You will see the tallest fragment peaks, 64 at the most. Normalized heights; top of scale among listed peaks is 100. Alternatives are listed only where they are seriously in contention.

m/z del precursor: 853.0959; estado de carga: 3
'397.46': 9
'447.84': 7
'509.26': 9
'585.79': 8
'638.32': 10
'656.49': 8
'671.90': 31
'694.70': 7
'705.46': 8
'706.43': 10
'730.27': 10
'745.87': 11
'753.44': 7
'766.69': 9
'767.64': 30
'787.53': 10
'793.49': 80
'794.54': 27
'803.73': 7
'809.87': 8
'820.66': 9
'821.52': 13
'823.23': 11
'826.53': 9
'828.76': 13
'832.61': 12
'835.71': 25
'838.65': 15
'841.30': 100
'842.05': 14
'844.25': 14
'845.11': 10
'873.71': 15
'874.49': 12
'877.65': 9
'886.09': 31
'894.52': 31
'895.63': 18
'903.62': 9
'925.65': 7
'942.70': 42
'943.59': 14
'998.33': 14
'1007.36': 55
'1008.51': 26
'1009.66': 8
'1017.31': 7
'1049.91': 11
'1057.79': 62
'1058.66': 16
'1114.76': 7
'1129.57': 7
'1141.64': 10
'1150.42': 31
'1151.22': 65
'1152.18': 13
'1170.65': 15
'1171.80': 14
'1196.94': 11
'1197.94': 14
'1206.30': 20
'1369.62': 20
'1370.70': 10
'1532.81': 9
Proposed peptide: EQWTELDEDKLYLTPHVEAIK
Match confidence: almost certain
PTMs: none
Calculated mass: 2556.2748 Da
Share of listed intensity explained: 50%
Bonds covered: 12 of 20
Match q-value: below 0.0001
Order not fixed by the main ion series: E1-Q2, E8-D9, K10-L11, Y12-L13, P15-V17, E18-I20
Fragment annotation:
397.46 y7++
447.84 y8++
585.79 y10++
671.90 y17+++
705.46 y18+++
706.43 y12++
767.64 y19+++
787.53 b6
793.49 y7
794.54 y7 13C
828.76 y14++
832.61 b13++
886.09 y15++
894.52 y8
895.63 y8 13C
942.70 y16++
1007.36 y17++ or y9
1049.91 b17++
1057.79 y18++
1129.57 b9-NH3
1150.42 y19++
1170.65 y10
1206.30 b20++
1369.62 b11-H2O
1370.70 b11-H2O 13C

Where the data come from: Origin (species): Magallana gigas. Cleaved with trypsin. Expect fragment mass errors of up to 0.5 m/z.